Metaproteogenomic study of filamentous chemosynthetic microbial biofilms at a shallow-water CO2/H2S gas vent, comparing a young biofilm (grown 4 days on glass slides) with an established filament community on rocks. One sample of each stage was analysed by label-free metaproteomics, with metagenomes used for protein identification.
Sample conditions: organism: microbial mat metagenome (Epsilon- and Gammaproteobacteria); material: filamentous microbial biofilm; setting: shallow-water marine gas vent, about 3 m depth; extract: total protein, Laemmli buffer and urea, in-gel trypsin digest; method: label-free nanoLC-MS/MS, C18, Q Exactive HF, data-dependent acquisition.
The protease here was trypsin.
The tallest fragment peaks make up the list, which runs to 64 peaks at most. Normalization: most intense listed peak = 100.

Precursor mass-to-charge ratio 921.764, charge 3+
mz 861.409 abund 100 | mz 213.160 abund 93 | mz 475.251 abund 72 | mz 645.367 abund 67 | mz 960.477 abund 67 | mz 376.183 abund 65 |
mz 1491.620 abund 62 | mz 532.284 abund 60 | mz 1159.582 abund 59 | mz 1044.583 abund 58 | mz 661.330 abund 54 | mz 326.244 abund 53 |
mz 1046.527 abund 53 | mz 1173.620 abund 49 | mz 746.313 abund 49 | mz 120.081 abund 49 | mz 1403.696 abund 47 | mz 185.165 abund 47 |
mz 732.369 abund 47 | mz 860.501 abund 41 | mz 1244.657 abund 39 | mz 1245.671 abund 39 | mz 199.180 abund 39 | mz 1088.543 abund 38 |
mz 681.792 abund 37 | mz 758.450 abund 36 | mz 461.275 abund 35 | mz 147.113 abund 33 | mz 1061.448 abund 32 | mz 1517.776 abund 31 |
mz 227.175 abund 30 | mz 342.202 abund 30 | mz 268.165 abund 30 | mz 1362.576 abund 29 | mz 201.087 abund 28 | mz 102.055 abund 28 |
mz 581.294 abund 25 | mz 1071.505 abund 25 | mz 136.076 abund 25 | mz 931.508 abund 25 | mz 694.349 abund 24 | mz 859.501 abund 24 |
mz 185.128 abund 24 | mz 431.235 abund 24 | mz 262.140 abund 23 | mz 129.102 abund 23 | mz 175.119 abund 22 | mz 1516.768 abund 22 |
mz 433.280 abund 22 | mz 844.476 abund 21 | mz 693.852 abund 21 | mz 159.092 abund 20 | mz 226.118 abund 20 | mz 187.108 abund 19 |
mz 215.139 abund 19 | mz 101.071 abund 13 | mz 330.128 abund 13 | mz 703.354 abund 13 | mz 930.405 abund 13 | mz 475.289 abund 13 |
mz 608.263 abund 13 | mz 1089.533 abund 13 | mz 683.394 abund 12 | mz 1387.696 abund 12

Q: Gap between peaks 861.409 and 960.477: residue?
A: Delta = 99.068; match: valine (V) (residue mass 99.068).

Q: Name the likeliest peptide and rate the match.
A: FDFSHPQAMTAEELAQVEAWVNDK, 99%

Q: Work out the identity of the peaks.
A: 147.113 y1 +K, 262.140 y2 +D, 376.183 y3 +N, 475.251 y4 +V, 661.330 y5 +W, 732.369 y6 +A, 861.409 y7 +E, 960.477 y8 +V, 1088.543 y9 +Q, 1159.582 y10 +A, 930.405 b8, 1061.448 b9 +M, 1362.576 b12 +TAE, 681.792 b12^2+, 1491.620 b13 +E, 746.313 b13^2+, 129.102 y1-H2O, 1071.505 y9-NH3, 608.263 b11-H2O^2+, 330.128 internal AEE, 101.071 Q immonium, 102.055 E immonium, 120.081 F immonium, 159.092 W immonium

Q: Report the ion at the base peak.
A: It is y7 at m/z 861.409: the last 7 residues (EAWVNDK), charge 1+.